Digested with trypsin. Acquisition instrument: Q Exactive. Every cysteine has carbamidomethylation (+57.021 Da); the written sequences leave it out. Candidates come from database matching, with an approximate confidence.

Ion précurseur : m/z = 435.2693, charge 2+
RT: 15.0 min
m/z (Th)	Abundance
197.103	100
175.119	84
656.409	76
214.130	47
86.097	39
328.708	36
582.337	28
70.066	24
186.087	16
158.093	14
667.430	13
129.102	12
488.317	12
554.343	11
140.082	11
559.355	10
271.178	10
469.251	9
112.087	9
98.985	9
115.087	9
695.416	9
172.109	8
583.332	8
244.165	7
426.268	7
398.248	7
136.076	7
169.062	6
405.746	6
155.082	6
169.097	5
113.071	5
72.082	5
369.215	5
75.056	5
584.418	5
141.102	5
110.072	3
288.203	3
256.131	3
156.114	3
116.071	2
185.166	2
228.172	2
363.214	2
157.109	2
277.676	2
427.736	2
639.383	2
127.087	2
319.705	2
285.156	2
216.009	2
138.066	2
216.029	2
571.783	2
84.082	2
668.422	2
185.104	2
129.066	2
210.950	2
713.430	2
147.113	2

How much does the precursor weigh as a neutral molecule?
868.524 Da, i.e. (m/z − 1.00728) × 2.

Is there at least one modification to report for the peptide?
The answer is no.

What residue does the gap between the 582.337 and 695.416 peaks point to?
The spacing of 113.079 matches leucine or isoleucine (L/I), whose residue mass is 113.084.

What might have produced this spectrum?
#1 GRPASIIR 0.99

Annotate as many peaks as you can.
70.066,imm(P)
86.097,imm(L/I)
112.087,imm(R-NH3)
141.102,int(PA-CO)
157.109,y1-H2O
158.093,y1-NH3
169.097,int(PA)
175.119,y1
197.103,b2-NH3
214.130,b2
256.131,int(PAS)
271.178,y2-NH3
288.203,y2
319.705,y6-H2O^2
328.708,y6^2
369.215,int(PASI)
398.248,y7-NH3^2
426.268,p-H2O^2
469.251,b5
488.317,y4
554.343,a6
559.355,y5
582.337,b6
639.383,y6-NH3
656.409,y6
667.430,a7
695.416,b7